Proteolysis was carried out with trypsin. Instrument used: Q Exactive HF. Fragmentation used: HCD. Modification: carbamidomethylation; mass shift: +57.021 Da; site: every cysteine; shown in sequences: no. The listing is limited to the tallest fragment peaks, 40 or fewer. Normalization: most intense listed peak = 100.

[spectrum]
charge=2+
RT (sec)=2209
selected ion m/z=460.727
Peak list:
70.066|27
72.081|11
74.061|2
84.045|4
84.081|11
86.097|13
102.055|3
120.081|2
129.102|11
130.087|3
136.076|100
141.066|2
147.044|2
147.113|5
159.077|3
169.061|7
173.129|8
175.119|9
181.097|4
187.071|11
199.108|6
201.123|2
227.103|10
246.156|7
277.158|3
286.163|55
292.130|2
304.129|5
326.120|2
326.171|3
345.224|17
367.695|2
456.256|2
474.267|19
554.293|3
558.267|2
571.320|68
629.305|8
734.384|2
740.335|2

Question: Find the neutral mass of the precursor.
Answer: 919.439 Da, from (m/z − 1.00728) × 2.

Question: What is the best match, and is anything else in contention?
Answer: EGYPEVAR (confidence 0.99)

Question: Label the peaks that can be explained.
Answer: y1 (175.119), y2 (246.156), y3 (345.224), y4 (474.267), y5 (571.320), y5 2+ (286.163), y6 (734.384), y6 2+ (367.695), b2 (187.071), y4-H2O (456.256), y5-NH3 (554.293), y5-H2O 2+ (277.158), b2-H2O (169.061), a1 (102.055), a2 (159.077), internal PE-CO (199.108), internal PE (227.103), internal PEV (326.171), imm. P (70.066), imm. V (72.081), imm. E-H2O (84.045), imm. Y (136.076)